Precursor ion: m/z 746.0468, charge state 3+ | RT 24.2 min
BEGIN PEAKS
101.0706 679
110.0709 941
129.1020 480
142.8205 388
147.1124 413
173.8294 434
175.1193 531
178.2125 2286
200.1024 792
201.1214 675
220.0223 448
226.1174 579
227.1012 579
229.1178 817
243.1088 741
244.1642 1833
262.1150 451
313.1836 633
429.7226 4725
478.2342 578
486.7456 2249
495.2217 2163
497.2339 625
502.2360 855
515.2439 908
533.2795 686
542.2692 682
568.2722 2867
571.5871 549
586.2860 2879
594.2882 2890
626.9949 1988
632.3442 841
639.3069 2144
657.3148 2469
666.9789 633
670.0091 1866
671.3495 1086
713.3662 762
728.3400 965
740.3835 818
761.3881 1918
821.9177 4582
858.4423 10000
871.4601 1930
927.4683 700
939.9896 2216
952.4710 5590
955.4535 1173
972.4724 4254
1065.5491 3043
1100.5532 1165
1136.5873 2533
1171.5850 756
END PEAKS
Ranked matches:
1. VEEHVTSLGLAQNPENQSRK, probability 99%
Theoretical neutral mass: 2235.1244 Da; Mass error: -2.6 ppm; Bond coverage: 13 of 19; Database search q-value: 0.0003; Neutral mass: 2235.119 Da; Stretches of unproven order: V1-E2, T6-L8, N16-R19
Ions assigned: [(101.0706, "Q immonium"), (110.0709, "H immonium"), (129.1020, "y1-H2O"), (147.1124, "y1"), (200.1024, "int(AQ)"), (201.1214, "a2"), (227.1012, "int(PE)"), (229.1178, "b2"), (243.1088, "int(QN)"), (313.1836, "int(LAQ)"), (429.7226, "y7++"), (478.2342, "y8-NH3++"), (486.7456, "y8++"), (495.2217, "b4"), (533.2795, "b10++"), (542.2692, "y9-NH3++"), (586.2860, "y10++"), (594.2882, "b5"), (626.9949, "y17+++"), (632.3442, "y5"), (670.0091, "y18+++"), (671.3495, "y12++"), (740.3835, "prec-NH3+++"), (761.3881, "y6"), (821.9177, "y15++"), (858.4423, "y7"), (871.4601, "y16++"), (939.9896, "y17++"), (952.4710, "b9"), (955.4535, "y8-NH3"), (972.4724, "y8"), (1065.5491, "b10"), (1100.5532, "y9"), (1136.5873, "b11"), (1171.5850, "y10")]

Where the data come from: The sample: run type: standard; material: synthetic tryptic peptide pool. Run on Orbitrap Fusion ETD, fragmented with HCD. Material: synthetic peptides.